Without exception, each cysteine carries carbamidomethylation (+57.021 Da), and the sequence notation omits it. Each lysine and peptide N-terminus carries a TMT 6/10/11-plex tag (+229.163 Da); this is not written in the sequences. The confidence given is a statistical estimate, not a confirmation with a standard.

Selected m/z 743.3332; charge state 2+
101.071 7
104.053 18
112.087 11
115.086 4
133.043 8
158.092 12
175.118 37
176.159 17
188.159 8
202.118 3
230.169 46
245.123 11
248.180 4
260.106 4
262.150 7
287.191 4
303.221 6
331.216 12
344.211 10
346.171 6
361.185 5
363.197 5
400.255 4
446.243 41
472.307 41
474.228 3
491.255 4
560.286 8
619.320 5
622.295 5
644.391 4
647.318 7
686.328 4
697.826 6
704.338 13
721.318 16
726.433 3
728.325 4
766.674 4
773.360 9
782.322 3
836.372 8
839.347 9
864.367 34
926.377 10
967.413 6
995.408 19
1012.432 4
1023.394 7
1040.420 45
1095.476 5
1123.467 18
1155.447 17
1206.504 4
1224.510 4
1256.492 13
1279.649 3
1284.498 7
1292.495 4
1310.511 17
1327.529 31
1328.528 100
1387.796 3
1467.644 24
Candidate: TDNSGCMQTSR (0.99)
PTMs: only the fixed ones
Monoisotopic mass: 1484.6551 Da
Intensity explained: 57%
Source protein: Peptidase S54 rhomboid domain-containing protein (NEMVEDRAFT_v1g228143, A7RJJ9)
Precursor neutral mass: 1484.652 Da
Order not shown by the fragments: none
Fragment ions:
101.071  Imm-Q
104.053  Imm-M
112.087  Imm-R-17
133.043  Imm-C(cam)
158.092  y_1-17
175.118  y_1
230.169  whole tag
245.123  y_2-17
260.106  MQ internal
262.150  y_2
303.221  a_1
331.216  b_1
346.171  y_3-17
363.197  y_3
446.243  b_2
474.228  y_4-17
491.255  y_4
560.286  b_3
619.320  a_4
622.295  y_5
647.318  b_4
686.328  b_5-18
704.338  b_5
782.322  y_6
836.372  a_6
839.347  y_7
864.367  b_6
926.377  y_8
967.413  a_7
995.408  b_7
1023.394  y_9-17
1040.420  y_9
1095.476  a_8
1123.467  b_8
1155.447  y_10
1206.504  b_9-18
1224.510  b_9

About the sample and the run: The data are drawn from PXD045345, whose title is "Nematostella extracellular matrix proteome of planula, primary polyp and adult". The sample is from Nematostella vectensis. Proteins were proteolysed with trypsin. Note that the instrument was Q Exactive.